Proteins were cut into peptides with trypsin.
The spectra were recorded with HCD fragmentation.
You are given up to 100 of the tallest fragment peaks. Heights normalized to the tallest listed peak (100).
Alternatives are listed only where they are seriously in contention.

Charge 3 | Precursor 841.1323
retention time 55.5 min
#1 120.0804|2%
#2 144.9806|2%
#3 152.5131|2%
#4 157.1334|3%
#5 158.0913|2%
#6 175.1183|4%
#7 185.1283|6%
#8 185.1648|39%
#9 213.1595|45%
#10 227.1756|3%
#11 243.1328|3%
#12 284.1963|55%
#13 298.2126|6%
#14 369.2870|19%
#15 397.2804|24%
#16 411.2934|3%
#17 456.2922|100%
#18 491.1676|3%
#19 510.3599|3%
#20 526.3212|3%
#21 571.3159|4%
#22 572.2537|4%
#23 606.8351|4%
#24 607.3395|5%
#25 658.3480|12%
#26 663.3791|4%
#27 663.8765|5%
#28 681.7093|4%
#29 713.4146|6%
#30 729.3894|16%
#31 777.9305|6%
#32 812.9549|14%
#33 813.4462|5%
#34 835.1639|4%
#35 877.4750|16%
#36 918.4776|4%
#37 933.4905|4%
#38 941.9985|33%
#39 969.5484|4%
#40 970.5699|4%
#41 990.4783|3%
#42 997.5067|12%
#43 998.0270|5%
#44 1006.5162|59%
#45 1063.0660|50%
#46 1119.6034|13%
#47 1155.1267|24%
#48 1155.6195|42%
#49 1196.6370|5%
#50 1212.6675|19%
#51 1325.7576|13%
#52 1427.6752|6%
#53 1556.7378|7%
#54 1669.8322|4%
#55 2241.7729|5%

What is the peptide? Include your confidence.
LVALLEEEAEVINQKLASDPALR
Confidence: 99%
Competing matches: none in contention

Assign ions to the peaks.
y(1) 175.1183, y(4) 456.2922, y(5) 571.3159, y(6) 658.3480, y(7) 729.3894, y(9) 970.5699, y(11) 1212.6675, y(11)^2 606.8351, y(12) 1325.7576, y(12)^2 663.3791, y(15)^2 812.9549, y(16)^2 877.4750, y(17)^2 941.9985, y(18)^2 1006.5162, y(19)^2 1063.0660, y(20)^2 1119.6034, y(21)^2 1155.1267, b(2) 213.1595, b(3) 284.1963, b(4) 397.2804, b(5) 510.3599, b(11) 1196.6370, y(1)-17 158.0913, y(17)-17^2 933.4905, y(18)-18^2 997.5067, a(2) 185.1648, a(4) 369.2870, int(AL-28) 157.1334, int(AL) 185.1283, int(LL) 227.1756, int(LE) 243.1328, int(ALL) 298.2126, y(11)^2 13C 607.3395, y(12)^2 13C 663.8765, y(21)^2 13C 1155.6195

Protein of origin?
Bcl-2-like protein 12 (BCL2L12, Q9HB09), residues 129 to 151.